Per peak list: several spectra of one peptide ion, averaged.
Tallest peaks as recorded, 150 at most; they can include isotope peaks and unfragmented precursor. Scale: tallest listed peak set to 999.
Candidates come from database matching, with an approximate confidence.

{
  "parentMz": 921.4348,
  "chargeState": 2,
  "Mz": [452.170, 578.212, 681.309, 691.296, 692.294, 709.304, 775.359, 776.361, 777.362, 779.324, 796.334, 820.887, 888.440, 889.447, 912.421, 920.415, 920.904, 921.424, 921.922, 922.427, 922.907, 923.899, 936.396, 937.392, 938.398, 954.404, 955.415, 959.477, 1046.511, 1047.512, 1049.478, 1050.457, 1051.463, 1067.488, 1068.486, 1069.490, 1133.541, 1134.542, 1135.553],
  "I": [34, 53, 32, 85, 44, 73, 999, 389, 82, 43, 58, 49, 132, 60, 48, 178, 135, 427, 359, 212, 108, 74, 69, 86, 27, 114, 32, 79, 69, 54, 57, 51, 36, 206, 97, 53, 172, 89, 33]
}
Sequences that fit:
1) SNYSGSISSAIPNTGGSSR (0.90)
Molecular formula: C74H120N24O31
Share of listed intensity explained: 87%
Backbone bonds with an ion: 7 of 18
Order not shown by the fragments: S1-N2, Y3-S4, G5-I7, P12-R19
Peak identities:
* 775.36 = y8
* 888.44 = y9
* 959.48 = y10
* 1046.51 = y11
* 1133.54 = y12
* 820.89 = y17 2+
* 452.17 = b4
* 709.30 = b7
* 796.33 = b8
* 954.40 = b10
* 1067.49 = b11
* 578.21 = b6-H2O
* 691.30 = b7-H2O
* 936.40 = b10-H2O
* 1049.48 = b11-H2O
* 1050.46 = b11-NH3
* 681.31 = a7
* 912.42 = precursor-H2O 2+
* 921.42 = precursor 2+
* 692.29 = b7-H2O isotope
* 776.36 = y8 isotope
* 777.36 = y8 2nd isotope
* 889.45 = y9 isotope
* 921.92 = precursor 2+ isotope
* 922.43 = precursor 2+ 2nd isotope
* 955.42 = b10 isotope
* 1047.51 = y11 isotope
* 1051.46 = b11-NH3 isotope
* 1068.49 = b11 isotope
* 1069.49 = b11 2nd isotope
* 1134.54 = y12 isotope
* 1135.55 = y12 2nd isotope

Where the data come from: Source organism: Zea mays. Fragment ions were generated by CID.